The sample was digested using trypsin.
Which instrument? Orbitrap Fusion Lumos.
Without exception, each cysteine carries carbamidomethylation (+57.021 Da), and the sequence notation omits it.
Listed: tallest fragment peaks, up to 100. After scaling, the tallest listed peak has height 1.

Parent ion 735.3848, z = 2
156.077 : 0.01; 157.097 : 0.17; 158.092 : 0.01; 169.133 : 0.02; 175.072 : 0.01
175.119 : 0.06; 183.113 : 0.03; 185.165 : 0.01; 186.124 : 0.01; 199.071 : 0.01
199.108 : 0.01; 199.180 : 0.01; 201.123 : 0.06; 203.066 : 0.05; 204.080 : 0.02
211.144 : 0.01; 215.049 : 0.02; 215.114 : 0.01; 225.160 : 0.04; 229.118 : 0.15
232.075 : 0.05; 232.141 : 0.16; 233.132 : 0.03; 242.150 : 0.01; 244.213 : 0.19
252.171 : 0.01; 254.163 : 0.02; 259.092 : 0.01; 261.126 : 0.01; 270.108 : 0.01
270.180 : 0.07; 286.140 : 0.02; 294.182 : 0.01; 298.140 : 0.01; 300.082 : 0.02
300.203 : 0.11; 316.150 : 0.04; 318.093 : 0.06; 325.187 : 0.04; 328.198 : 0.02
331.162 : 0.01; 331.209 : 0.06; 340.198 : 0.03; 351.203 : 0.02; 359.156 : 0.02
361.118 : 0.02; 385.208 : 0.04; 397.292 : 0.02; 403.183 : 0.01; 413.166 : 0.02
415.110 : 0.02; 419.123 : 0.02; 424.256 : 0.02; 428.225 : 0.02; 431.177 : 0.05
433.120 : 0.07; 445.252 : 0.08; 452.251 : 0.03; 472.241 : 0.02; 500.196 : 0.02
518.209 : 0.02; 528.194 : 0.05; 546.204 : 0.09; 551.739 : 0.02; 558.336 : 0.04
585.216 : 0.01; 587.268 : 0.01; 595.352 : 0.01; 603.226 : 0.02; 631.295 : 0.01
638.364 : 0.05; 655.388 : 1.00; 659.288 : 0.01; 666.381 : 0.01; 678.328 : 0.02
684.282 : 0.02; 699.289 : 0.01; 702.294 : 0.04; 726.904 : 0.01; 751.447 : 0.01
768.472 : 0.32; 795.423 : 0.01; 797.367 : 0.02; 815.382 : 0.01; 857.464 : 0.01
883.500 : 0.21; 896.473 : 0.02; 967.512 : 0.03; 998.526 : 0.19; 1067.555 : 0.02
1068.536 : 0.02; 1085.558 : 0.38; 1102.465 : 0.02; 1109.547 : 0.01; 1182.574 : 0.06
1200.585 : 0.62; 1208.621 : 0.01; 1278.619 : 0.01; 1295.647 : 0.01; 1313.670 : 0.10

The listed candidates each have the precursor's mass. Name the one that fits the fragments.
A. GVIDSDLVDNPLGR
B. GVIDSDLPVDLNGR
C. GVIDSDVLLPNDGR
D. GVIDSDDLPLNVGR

D, sequence GVIDSDDLPLNVGR. Matched b and y ion counts: 13 for A, 14 for B, 13 for C and 20 for D.

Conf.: high
What each peak is:
b2: 157.097
y1-NH3: 158.092
DS-CO internal: 175.072
y1: 175.119
ID-CO internal: 201.123
DS internal: 203.066
LP internal: 211.144
y2-NH3: 215.114
ID internal: 229.118
y2: 232.141
b3-H2O: 252.171
b3: 270.180
IDS-H2O internal: 298.140
DSD-H2O internal: 300.082
IDS internal: 316.150
DSD internal: 318.093
PLN internal: 325.187
y3: 331.209
b4: 385.208
PLNV internal: 424.256
y4-NH3: 428.225
IDSD internal: 431.177
DSDD internal: 433.120
y4: 445.252
b5: 472.241
y5: 558.336
b6: 587.268
y6-NH3: 638.364
y6: 655.388
b7-H2O: 684.282
b7: 702.294
y7-NH3: 751.447
y7: 768.472
b8-H2O: 797.367
b8: 815.382
y8: 883.500
y9: 998.526
y10-H2O: 1067.555
y10-NH3: 1068.536
y10: 1085.558
y11-H2O: 1182.574
y11: 1200.585
b13-NH3: 1278.619
b13: 1295.647
y12: 1313.670